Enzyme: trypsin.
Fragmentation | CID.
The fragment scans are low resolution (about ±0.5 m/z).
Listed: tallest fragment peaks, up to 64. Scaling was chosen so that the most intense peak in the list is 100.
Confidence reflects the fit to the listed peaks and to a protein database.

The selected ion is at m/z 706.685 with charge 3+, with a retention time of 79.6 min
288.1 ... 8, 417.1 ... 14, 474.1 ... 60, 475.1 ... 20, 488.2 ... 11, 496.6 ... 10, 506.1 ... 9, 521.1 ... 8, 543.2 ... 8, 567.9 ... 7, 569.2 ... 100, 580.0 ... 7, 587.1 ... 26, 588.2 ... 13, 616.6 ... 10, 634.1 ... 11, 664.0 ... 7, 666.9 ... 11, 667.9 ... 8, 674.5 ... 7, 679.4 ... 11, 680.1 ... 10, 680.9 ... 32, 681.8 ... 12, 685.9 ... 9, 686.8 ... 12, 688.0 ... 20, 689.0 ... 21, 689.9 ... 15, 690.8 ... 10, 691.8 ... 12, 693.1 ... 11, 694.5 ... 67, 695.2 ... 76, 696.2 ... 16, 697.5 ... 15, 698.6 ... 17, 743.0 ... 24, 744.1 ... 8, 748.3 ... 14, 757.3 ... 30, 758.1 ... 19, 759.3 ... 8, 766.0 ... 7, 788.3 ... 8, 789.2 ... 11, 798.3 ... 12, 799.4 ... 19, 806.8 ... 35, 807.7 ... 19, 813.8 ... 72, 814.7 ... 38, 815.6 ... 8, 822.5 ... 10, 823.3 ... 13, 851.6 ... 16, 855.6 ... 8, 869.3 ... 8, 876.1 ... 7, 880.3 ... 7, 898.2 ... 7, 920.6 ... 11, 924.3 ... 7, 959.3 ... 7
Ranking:
#1 SLASFPQGC[Carbamidomethyl]FFSTTIGELR (99%)
Elemental formula: C95H144N24O29S
Matched intensity: 34%
Cleavages seen: 11 of 18
Residues the ladder does not order: S1-L2, A3-S4, P6-Q7, C9-F11, L18-R19
Fragment assignments: y(2) = 288.1; y(3) = 417.1; y(4) = 474.1; y(4) M+1 = 475.1; b(5)-H2O = 488.2; b(5) = 506.1; y(5) = 587.1; y(5) M+1 = 588.2; y(12)++ = 694.5; b(8) = 788.3; y(7) = 789.2; y(14)++ = 806.8; b(15)-H2O++ = 813.8; b(16)++ = 851.6; y(8) = 876.1; y(15)++ = 880.3; y(17)++ = 959.3